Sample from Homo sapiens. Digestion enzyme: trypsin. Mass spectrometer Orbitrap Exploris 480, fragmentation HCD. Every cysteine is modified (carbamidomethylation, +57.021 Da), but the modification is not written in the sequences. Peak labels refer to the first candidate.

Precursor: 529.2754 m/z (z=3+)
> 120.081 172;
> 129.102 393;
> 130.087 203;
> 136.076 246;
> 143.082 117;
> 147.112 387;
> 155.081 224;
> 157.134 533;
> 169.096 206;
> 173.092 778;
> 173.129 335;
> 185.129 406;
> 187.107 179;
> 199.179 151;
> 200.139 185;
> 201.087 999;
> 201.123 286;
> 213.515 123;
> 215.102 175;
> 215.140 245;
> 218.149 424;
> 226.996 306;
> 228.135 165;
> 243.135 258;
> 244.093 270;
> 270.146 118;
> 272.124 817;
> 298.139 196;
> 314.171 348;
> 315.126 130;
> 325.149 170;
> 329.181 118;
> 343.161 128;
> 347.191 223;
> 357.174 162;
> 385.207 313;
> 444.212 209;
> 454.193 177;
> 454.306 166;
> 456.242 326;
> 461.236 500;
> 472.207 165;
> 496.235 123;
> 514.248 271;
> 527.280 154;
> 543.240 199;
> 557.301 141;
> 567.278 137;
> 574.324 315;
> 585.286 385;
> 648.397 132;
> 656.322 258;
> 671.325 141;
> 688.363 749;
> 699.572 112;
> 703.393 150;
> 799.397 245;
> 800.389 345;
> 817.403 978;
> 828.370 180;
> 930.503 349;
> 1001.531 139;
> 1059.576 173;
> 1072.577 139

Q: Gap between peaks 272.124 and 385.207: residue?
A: Delta = 113.083; match: leucine or isoleucine (L/I) (residue mass 113.084).

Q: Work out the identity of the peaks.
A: y1 +K 147.11; y2 +A 218.15; y3 +E 347.19; y4 +N 461.24; y5 +L 574.32; y6 +N 688.36; y7 +E 817.40; y9 +AI 1001.53; y10 +A 1072.58; b2 +AE 201.09; b3 +A 272.12; b4 +L 385.21; b5 +E 514.25; b6 +A 585.29; b7 +A 656.32; y1-H2O 129.10; y1-NH3 130.09; y2-H2O 200.14; y2-NH3 201.12; y3-H2O 329.18; y4-NH3 444.21; y5-NH3 557.30; y6-NH3 671.33; y7-H2O 799.40; y7-NH3 800.39; b5-H2O 496.24; b6-H2O 567.28; a2 173.09; internal-AA 143.08; internal-AL-CO 157.13; internal-AL 185.13; internal-LE-CO 215.14; internal-NL 228.14; internal-LE 243.14; internal-EN 244.09; internal-EAL 314.17; internal-IEN 357.17

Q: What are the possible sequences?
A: {"AEALEAAIENLNEAK": 0.99}